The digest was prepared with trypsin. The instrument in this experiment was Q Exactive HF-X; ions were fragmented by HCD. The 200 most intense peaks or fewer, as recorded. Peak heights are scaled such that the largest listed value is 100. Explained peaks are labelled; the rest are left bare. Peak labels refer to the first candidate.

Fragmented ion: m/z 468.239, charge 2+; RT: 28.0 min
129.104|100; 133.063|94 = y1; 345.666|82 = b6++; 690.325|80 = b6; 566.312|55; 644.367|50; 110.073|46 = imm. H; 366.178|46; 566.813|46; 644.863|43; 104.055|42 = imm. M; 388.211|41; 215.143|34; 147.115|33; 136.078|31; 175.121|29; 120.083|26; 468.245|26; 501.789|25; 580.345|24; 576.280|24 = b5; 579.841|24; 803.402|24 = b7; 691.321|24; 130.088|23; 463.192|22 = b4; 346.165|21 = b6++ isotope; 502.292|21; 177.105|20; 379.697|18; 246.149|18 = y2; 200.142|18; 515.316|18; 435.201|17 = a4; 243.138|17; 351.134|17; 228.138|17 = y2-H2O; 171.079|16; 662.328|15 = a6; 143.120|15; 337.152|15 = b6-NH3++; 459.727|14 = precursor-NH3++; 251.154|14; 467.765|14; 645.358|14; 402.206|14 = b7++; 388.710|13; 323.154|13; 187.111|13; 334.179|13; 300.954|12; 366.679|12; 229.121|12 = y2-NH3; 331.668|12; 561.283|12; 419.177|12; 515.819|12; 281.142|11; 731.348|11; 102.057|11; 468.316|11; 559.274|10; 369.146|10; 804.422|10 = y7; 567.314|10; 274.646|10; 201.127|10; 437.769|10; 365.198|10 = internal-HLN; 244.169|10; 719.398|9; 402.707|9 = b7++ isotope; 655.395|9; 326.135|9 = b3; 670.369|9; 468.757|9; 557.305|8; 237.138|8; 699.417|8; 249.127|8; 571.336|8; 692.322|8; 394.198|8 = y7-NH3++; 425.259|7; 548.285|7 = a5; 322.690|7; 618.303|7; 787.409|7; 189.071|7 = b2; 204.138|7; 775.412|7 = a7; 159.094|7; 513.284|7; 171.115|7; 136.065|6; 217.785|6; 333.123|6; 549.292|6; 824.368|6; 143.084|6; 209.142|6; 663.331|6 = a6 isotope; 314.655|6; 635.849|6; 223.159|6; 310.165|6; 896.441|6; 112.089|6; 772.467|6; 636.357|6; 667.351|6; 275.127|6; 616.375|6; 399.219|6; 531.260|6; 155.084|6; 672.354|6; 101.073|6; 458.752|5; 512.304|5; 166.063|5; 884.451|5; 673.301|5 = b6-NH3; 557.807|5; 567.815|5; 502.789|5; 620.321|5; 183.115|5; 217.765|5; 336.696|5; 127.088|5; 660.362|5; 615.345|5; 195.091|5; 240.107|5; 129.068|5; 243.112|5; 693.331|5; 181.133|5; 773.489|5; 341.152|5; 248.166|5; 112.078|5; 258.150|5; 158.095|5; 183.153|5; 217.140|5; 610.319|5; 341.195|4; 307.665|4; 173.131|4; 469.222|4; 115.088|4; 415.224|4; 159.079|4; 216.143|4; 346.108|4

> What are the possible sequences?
{"MGHHLNIN": "almost certain, 99%"}

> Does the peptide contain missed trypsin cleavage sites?
It has none.

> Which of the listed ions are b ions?
b2, b3, b4, b5, b6 and b7.

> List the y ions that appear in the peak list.
y1, y2 and y7.